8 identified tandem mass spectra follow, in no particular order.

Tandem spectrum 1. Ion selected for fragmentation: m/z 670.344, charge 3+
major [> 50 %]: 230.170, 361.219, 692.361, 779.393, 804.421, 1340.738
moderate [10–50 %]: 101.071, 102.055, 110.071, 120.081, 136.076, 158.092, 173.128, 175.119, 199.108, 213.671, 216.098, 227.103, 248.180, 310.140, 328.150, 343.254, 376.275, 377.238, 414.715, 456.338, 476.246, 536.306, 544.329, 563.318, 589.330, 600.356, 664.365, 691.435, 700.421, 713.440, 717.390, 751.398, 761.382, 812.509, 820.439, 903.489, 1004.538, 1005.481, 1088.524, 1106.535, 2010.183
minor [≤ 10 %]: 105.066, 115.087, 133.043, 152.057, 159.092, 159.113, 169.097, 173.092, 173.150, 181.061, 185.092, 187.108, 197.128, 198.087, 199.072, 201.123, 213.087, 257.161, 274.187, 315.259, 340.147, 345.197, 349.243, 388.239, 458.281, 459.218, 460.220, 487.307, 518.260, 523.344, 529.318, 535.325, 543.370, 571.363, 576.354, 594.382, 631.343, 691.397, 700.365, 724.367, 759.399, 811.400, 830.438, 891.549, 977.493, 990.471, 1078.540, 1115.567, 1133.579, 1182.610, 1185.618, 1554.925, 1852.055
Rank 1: (tmt)-FWESPETVSQLDSVR
Assignment confidence: almost certain, 99%
What each peak is:
- b4, 779.39
- y7, 804.42
- cleaved tag, 230.17
- b3, 692.36
- y3, 361.22
- F immonium, 120.08
- y1, 175.12
- int(PET-18), 310.14
- b4-18, 761.38
- b1, 377.24
- y5, 589.33
- y4, 476.25
- int(PE), 227.10
- b6, 1005.48
- b7-18, 1088.52
- b2, 563.32
- y8, 903.49
- int(SQ), 216.10
- y6, 717.39
- a4, 751.40
- y9, 1004.54
- int(PE-28), 199.11
- a3, 664.37
- Q immonium, 101.07
- E immonium, 102.06
- int(TV-28), 173.13
- int(PET), 328.15
- b7, 1106.54
- y1-17, 158.09
- int(TV), 201.12
- y10, 1133.58
- int(SP), 185.09
- a6, 977.49
- a2, 535.33
- a1, 349.24
- int(VS), 187.11
- W immonium, 159.09
- int(VS-18), 169.10
- y2, 274.19
- int(VS-28), 159.11
- y6-17, 700.37
- y2-17, 257.16
- int(SQ-18), 198.09
- y10-18, 1115.57
- y4-17, 459.22
- a7, 1078.54

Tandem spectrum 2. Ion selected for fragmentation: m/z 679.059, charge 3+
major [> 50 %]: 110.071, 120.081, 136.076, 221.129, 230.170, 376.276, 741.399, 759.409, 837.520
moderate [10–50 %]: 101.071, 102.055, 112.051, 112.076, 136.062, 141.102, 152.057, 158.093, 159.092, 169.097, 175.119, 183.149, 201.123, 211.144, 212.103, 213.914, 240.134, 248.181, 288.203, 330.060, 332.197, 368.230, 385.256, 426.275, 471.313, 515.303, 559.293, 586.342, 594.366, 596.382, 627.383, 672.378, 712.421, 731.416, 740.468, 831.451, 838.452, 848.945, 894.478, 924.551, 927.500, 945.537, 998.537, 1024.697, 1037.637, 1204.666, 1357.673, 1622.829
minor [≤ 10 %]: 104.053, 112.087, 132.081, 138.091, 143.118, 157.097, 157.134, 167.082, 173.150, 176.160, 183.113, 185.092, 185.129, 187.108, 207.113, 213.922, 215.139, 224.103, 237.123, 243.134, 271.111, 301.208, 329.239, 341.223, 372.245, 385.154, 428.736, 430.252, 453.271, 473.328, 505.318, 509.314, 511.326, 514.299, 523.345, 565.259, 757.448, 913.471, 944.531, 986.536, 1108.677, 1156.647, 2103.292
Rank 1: (tmt)-AEELSPAALSPLLEPIR
Assignment confidence: almost certain, 99%
What each peak is:
- y7, 837.52
- b5, 759.41
- cleaved tag, 230.17
- b5-18, 741.40
- y3, 385.26
- b3, 559.29
- b4, 672.38
- y1, 175.12
- y8, 924.55
- b7, 927.50
- y5, 627.38
- b8, 998.54
- int(PAA), 240.13
- y3-17, 368.23
- b6-18, 838.45
- y2, 288.20
- y6, 740.47
- a5, 731.42
- y9, 1037.64
- y1-17, 158.09
- E immonium, 102.06
- y4, 514.30
- b2, 430.25
- b1, 301.21
- int(PLLE), 453.27
- R-17 immonium, 112.09
- y10, 1108.68

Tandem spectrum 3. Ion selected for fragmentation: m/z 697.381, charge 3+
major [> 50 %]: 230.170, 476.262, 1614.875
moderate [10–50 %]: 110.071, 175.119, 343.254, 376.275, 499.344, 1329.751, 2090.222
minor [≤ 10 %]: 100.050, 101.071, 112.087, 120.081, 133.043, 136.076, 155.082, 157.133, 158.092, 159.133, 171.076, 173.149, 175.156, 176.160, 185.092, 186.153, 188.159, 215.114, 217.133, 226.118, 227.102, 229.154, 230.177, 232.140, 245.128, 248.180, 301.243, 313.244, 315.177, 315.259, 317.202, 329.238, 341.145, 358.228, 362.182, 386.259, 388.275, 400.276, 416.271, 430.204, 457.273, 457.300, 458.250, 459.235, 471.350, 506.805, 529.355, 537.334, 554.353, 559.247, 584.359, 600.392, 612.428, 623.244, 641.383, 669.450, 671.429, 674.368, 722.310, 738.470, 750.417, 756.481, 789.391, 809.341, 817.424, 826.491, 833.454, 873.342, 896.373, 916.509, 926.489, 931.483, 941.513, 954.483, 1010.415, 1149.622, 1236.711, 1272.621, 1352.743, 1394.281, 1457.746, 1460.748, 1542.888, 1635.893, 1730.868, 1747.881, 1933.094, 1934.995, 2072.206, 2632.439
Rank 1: (tmt)-LGPSIEDK(tmt)GSGDPFGR
Assignment confidence: almost certain, 99%
What each peak is:
- y4, 476.26
- cleaved tag, 230.17
- b12, 1614.88
- y1, 175.12
- b1, 343.25
- a1, 315.26
- y9, 1149.62
- b2, 400.28
- y15, 1747.88
- F immonium, 120.08
- b7, 941.51
- y4-17, 459.24
- b4, 584.36
- int(PF-28), 217.13
- y1-17, 158.09
- int(PF), 245.13
- y2, 232.14
- y4-18, 458.25
- y2-17, 215.11
- y3-17, 362.18
- y15-17, 1730.87
- b6, 826.49
- int(GP), 155.08
- R-17 immonium, 112.09
- b8-17^2, 641.38
- int(PS), 185.09

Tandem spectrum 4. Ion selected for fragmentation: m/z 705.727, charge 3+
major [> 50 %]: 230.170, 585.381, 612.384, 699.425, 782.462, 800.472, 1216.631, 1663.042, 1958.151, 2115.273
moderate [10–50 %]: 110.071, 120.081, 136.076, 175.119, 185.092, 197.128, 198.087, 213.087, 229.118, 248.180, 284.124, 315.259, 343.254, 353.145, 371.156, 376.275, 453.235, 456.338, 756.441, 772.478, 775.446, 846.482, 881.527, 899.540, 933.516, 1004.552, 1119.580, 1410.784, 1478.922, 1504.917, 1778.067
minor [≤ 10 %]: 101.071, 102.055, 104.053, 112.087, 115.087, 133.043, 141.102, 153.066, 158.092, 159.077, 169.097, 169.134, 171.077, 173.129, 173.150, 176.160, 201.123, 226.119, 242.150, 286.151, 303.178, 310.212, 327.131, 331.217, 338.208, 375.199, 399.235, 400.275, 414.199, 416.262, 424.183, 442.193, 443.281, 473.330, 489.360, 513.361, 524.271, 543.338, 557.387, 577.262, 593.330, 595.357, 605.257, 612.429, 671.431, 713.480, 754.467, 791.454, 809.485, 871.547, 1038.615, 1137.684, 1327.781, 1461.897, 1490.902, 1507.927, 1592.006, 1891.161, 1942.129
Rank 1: (tmt)-ILENTVPDASAYPVLQR
Assignment confidence: almost certain, 99%
What each peak is:
- y11, 1216.63
- b5, 800.47
- cleaved tag, 230.17
- b4, 699.43
- b5-18, 782.46
- y5, 612.38
- b3, 585.38
- y9, 1004.55
- int(PD), 213.09
- y1, 175.12
- b1, 343.25
- b2, 456.34
- a5, 772.48
- y6, 775.45
- y8, 933.52
- int(PDA), 284.12
- Y immonium, 136.08
- b6, 899.54
- y7, 846.48
- y10, 1119.58
- int(VP), 197.13
- int(PD-28), 185.09
- b6-18, 881.53
- a1, 315.26
- int(PDAS), 371.16
- y5-17, 595.36
- y3, 416.26
- a6, 871.55
- int(VP-28), 169.13
- int(LQ), 242.15
- E immonium, 102.06
- int(PVL), 310.21
- int(PDASA), 442.19
- y2-17, 286.15
- y3-17, 399.24
- a3, 557.39
- Q immonium, 101.07
- y1-17, 158.09
- a4, 671.43
- int(TV), 201.12
- int(TV-28), 173.13
- y2, 303.18
- int(PDASAY), 605.26
- int(AS), 159.08
- R-17 immonium, 112.09

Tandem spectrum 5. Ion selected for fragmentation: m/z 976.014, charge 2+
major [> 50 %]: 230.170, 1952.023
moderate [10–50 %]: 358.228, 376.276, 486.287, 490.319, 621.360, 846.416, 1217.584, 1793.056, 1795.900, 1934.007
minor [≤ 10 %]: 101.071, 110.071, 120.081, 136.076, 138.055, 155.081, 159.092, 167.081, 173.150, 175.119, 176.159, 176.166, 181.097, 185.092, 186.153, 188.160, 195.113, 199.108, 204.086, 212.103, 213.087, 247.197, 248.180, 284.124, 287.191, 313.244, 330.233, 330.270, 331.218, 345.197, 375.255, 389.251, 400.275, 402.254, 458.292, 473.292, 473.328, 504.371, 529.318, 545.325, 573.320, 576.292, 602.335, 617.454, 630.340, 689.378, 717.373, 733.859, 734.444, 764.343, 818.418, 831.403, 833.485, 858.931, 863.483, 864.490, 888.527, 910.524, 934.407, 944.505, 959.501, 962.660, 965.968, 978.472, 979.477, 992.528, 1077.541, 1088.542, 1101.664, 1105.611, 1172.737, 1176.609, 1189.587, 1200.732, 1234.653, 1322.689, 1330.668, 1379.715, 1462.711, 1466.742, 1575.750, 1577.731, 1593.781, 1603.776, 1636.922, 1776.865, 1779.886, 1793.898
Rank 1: (tmt)-QQSGSELEELMNK(tmt)
Assignment confidence: almost certain, 99%
What each peak is:
- cleaved tag, 230.17
- y1, 376.28
- b1, 358.23
- y2, 490.32
- b9, 1217.58
- b6, 846.42
- b2, 486.29
- y3, 621.36
- y4, 734.44
- a1, 330.23
- b8, 1088.54
- b10, 1330.67
- b7, 959.50
- y2-17, 473.29
- b3, 573.32
- y6, 992.53
- y7, 1105.61
- b5, 717.37
- b12, 1575.75
- b4, 630.34
- a2, 458.29
- y5, 863.48
- a5, 689.38
- a6, 818.42
- Q immonium, 101.07
- a9, 1189.59
- a3, 545.33
- y8, 1234.65

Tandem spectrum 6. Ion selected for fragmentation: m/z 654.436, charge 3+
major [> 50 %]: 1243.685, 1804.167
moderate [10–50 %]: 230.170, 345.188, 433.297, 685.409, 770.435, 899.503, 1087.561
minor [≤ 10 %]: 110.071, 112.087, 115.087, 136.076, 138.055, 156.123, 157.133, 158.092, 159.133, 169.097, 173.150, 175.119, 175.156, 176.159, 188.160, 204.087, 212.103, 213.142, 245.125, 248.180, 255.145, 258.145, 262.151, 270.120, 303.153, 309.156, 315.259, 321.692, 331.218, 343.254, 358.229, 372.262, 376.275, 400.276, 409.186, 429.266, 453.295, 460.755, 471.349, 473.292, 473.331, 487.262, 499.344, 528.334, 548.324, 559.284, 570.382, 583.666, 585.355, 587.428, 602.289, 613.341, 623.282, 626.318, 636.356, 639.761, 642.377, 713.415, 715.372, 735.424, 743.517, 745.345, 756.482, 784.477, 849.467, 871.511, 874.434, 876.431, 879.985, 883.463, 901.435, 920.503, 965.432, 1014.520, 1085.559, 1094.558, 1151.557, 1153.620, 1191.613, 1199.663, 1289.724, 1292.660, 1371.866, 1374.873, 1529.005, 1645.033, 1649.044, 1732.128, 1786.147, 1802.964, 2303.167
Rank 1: (tmt)-K(tmt)GVITVK(tmt)DGK(tmt)
Assignment confidence: highly likely, 90%
What each peak is:
- cleaved tag, 230.17
- y2, 433.30
- b8, 1529.01
- y1, 376.28
- y9, 1374.87
- y3, 548.32
- b1, 587.43
- y4^2, 453.30
- b3, 743.52
- b3^2, 372.26

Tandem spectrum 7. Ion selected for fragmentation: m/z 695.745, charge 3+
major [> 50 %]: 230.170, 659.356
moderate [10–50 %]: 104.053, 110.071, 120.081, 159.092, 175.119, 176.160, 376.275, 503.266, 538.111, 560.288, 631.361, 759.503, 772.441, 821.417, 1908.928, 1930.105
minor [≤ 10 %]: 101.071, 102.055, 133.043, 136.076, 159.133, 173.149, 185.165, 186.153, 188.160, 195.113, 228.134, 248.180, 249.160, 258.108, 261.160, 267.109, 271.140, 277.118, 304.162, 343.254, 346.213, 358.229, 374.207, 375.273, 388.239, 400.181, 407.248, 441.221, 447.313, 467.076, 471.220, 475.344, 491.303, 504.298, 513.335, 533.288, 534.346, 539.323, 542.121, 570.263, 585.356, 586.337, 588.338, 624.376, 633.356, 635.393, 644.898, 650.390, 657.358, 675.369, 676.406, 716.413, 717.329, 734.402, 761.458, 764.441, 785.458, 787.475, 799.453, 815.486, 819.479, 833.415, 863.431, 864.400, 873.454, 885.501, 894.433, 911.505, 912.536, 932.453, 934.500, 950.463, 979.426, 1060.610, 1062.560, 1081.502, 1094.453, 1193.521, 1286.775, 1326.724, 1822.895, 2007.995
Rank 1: (tmt)-QGGLVDLLWDGGLK(tmt)R
Assignment confidence: highly likely, 90%
What each peak is:
- cleaved tag, 230.17
- W immonium, 159.09
- y5, 759.50
- y1, 175.12
- b6, 799.45
- Q immonium, 101.07
- y9, 1286.78
- b7, 912.54
- y7, 1060.61
- b4, 585.36
- b1, 358.23
- b10, 1326.72

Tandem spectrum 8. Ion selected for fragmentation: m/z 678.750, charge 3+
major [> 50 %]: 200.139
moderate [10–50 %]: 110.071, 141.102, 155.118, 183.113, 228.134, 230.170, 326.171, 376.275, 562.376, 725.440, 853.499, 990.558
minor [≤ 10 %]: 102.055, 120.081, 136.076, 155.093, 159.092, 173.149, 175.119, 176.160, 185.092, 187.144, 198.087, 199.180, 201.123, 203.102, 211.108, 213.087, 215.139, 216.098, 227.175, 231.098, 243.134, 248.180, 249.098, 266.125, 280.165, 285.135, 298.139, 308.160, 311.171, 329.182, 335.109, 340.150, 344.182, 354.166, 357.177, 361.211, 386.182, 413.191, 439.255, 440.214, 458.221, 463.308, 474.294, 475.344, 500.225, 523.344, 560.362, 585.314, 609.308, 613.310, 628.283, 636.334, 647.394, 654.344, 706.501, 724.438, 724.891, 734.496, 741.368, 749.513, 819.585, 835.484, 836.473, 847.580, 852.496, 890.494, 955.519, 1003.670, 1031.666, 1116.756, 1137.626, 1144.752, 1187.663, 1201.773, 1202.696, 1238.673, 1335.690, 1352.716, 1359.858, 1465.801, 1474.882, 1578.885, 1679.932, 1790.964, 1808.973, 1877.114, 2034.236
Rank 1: (tmt)-FK(tmt)IPSLGWSPSK(tmt)
Assignment confidence: highly likely, 90%
What each peak is:
- y1, 376.28
- cleaved tag, 230.17
- y3, 560.36
- b2, 734.50
- b5, 1031.67
- y4, 647.39
- F immonium, 120.08
- b3, 847.58
- b7, 1201.77
- a3, 819.59
- prec, 2034.24
- W immonium, 159.09
- a6, 1116.76
- y2, 463.31
- a5, 1003.67
- y6, 890.49
- b6, 1144.75
- y9, 1187.66
- b9, 1474.88
- a2, 706.50

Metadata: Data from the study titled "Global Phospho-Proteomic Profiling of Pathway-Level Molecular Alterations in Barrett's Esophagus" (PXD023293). Sample: Homo sapiens. Digestion protease: trypsin. Mass spectrometer: Q Exactive HF-X. Charge deconvolution was applied to those fragments whose charge was readable.